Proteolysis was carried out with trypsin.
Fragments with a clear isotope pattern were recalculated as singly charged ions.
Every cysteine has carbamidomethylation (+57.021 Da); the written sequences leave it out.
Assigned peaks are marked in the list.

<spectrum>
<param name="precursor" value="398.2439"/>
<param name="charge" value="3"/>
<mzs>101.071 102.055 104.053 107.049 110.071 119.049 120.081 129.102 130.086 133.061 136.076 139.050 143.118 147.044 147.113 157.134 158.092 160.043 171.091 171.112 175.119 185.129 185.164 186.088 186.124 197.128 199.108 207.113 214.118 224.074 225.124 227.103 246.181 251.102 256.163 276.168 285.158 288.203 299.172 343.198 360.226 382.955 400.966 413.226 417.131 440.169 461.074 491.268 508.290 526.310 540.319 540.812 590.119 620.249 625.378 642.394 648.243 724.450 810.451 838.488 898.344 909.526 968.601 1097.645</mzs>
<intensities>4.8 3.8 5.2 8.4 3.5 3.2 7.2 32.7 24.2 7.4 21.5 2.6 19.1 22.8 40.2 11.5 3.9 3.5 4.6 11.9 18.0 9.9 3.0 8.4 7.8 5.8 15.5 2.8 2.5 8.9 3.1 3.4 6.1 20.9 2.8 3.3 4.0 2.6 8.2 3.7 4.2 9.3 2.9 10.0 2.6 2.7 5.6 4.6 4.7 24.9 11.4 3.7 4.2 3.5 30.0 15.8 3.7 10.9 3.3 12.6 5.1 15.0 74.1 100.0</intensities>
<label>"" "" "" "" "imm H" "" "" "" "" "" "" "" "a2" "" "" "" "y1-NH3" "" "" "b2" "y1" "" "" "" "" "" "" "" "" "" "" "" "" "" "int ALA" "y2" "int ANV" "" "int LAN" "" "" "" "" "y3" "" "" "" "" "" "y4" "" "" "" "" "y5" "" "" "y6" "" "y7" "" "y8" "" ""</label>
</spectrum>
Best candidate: VALANVVLHTR
Probability correct: 99%
Lower-ranked matches: n/a
Mods: none
Elemental formula: C53H93N17O14
Mass error: +0.9 ppm
Matched intensity: 24%
Bond coverage: 9 of 10
Observed mass: 1191.710 Da